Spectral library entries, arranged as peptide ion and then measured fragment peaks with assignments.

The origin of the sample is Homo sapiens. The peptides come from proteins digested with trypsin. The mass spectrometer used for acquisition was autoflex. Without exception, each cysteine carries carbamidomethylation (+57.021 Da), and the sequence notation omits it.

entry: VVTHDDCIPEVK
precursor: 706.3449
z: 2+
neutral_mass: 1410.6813
Mz: [226.111,277.092,285.158,326.171,363.092,410.265,454.260,469.167,470.714,472.274,473.271,500.149,541.245,552.231,556.751,558.755,559.263,576.755,585.773,602.303,607.275,607.775,612.244,615.293,620.265,622.290,622.802,634.820,644.348,648.841,651.265,653.328,656.814,659.311,684.336,688.291,697.840,713.450,718.309,723.320,742.273,746.387,798.341,827.332,892.406,894.402,909.631,912.419,922.404,940.412,940.430,942.418,948.440,968.366,975.443,976.454,1019.464,1069.446,1116.503,1168.521,1213.526,1214.553,1243.617,1266.599]
i: [21,13,23,14,14,11,11,23,19,100,14,13,16,12,13,25,39,15,11,10,56,82,11,14,11,18,16,12,17,11,30,25,35,15,14,11,11,11,12,15,16,14,12,28,15,13,14,12,18,13,12,12,11,17,21,22,14,14,19,11,13,26,11,16]
ann: [null,null,null,"int PEV",null,null,"y4-H2O","int THDD","b8 2+","y4",null,null,null,null,"y9 2+",null,null,null,null,null,"y10 2+","y10 2+ iso1",null,null,null,null,null,null,null,null,null,null,"y11 2+",null,null,null,"p-NH3 2+",null,null,null,null,null,null,"b7",null,null,null,"a8","b8-H2O","b8",null,null,null,null,"y8","y8 iso1","b9-H2O",null,null,null,null,null,null,null]
Posterior probability: 0.99

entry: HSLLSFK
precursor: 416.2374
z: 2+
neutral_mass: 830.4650
Mz: [173.122,201.123,207.085,207.105,225.098,235.108,250.118,252.136,260.201,267.112,267.120,281.180,290.158,294.181,300.137,302.157,310.115,310.184,314.206,322.137,338.180,346.177,351.205,357.212,375.228,381.210,383.229,383.244,397.221,401.231,405.256,410.137,423.269,433.264,441.214,451.265,462.271,472.239,482.261,486.267,492.277,492.292,494.295,501.264,506.264,507.255,520.285,520.311,538.299,555.274,601.323,602.346,604.342,607.385,639.360,658.380,658.396,667.353,669.324,676.400,687.385,694.412,704.379,706.405]
i: [12,15,14,13,19,11,16,13,13,11,12,11,39,47,13,18,16,29,21,9,44,9,10,13,40,40,12,10,10,11,16,38,34,11,10,100,14,11,10,10,9,18,42,10,30,16,83,18,42,16,45,9,16,49,16,11,12,34,33,13,9,87,18,10]
ann: [null,"int SL","b2-H2O",null,"b2","int SF",null,null,null,null,null,null,null,"y2",null,null,null,"a3","int SLL",null,"b3",null,null,null,null,"y3",null,null,null,null,null,null,"a4",null,null,"b4",null,null,null,null,null,null,"y4",null,null,null,"b5-H2O",null,"b5",null,null,null,null,"y5",null,null,null,"b6-H2O",null,"y6-H2O",null,"y6",null,null]
Posterior probability: 0.99

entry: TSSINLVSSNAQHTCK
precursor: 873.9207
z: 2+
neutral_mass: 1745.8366
Mz: [106.124,108.090,108.292,142.793,143.021,143.829,162.211,170.828,174.039,174.451,180.362,203.986,226.032,237.592,259.110,276.116,308.160,361.207,389.203,408.188,458.229,466.265,469.216,485.231,489.498,545.251,566.266,588.346,589.337,614.358,616.314,616.335,622.809,627.800,640.254,641.316,687.348,703.356,715.394,724.326,726.323,737.355,757.414,785.422,823.390,826.376,856.473,858.404,859.375,865.500,947.424,1019.407,1032.450,1034.336,1131.525,1132.497,1244.592,1244.624,1341.653,1350.631,1359.633,1359.656,1362.642,1369.622]
i: [2,2,2,2,2,2,2,2,2,2,2,2,2,2,23,28,18,19,16,35,12,25,13,19,9,71,21,13,13,16,20,49,17,25,10,15,14,18,19,3,6,23,13,12,15,13,7,20,9,10,12,11,100,10,29,10,28,15,17,15,14,14,9,4]
ann: [null,null,null,null,null,null,null,null,null,null,null,null,null,null,null,"b3",null,"a4","b4","y3",null,null,null,"b5-H2O",null,"y4","y10 2+",null,null,null,null,"b6","y11 2+",null,null,null,null,null,"b7",null,"y6-H2O",null,null,null,"y15 2+",null,null,"y7",null,null,null,null,"y9",null,"y10",null,"y11",null,null,null,null,null,null,null]
Posterior probability: 0.99